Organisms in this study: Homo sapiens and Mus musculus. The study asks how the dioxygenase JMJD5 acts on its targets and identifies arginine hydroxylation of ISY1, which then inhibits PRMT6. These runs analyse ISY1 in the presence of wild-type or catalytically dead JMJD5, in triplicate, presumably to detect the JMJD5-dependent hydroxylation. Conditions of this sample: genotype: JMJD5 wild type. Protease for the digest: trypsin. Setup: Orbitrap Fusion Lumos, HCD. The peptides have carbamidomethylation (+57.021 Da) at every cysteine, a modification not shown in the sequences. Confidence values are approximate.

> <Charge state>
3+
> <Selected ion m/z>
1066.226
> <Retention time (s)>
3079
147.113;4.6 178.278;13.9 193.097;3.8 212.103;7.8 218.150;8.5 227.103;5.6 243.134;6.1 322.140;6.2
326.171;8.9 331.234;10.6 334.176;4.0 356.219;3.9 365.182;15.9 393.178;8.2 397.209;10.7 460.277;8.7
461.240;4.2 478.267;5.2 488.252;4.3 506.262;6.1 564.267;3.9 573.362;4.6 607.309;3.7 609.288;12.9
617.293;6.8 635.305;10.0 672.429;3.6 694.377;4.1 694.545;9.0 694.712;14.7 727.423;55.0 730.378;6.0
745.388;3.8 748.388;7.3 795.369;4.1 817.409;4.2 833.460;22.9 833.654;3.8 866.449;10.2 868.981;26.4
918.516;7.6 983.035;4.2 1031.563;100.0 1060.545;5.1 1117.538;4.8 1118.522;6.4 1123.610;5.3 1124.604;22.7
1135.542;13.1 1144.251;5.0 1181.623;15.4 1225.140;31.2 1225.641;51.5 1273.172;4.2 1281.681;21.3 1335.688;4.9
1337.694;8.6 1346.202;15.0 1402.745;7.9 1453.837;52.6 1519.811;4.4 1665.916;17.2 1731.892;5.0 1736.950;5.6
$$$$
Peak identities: 147.113: y1 | 218.150: y2 | 331.234: y3 | 460.277: y4 | 573.362: y5 | 672.429: y6 | 1453.837: y13 | 727.423: y13²⁺ | 1665.916: y15 | 833.460: y15²⁺ | 1736.950: y16 | 868.981: y16²⁺ | 918.516: y17²⁺ | 983.035: y18²⁺ | 1031.563: y19²⁺ | 1124.604: y20²⁺ | 1181.623: y21²⁺ | 1225.140: y22²⁺ | 1281.681: y23²⁺ | 1346.202: y24²⁺ | 1402.745: y25²⁺ | 393.178: b4 | 506.262: b5 | 635.305: b6 | 748.388: b7 | 1135.542: b10 | 1273.172: y23-NH3²⁺ | 1337.694: y24-NH3²⁺ | 212.103: b3-H2O | 488.252: b5-H2O | 617.293: b6-H2O | 730.378: b7-H2O | 817.409: b8-H2O | 1117.538: b10-H2O | 1118.522: b10-NH3 | 365.182: a4 | 478.267: a5 | 607.309: a6 | 1060.545: parent-NH3³⁺ | 227.103: int(PE) | 243.134: int(LE) | 322.140: int(TGY) | 326.171: int(PEV) | 334.176: int(GYL) | 356.219: int(LEL) | 397.209: int(PEVA) | 609.288: int(PEVAPD) | 1225.641: y22²⁺ 13C
Shortlist:
1. ATGYLELSNWPEVAPDPSVRNVEVIELAK - 99%
Elemental formula: C144H226N36O46
Theoretical neutral mass: 3195.6452 Da
Explained intensity: 87%
Cleavages seen: 18 of 28
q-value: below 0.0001
Species: Homo sapiens
Measured neutral mass: 3195.656 Da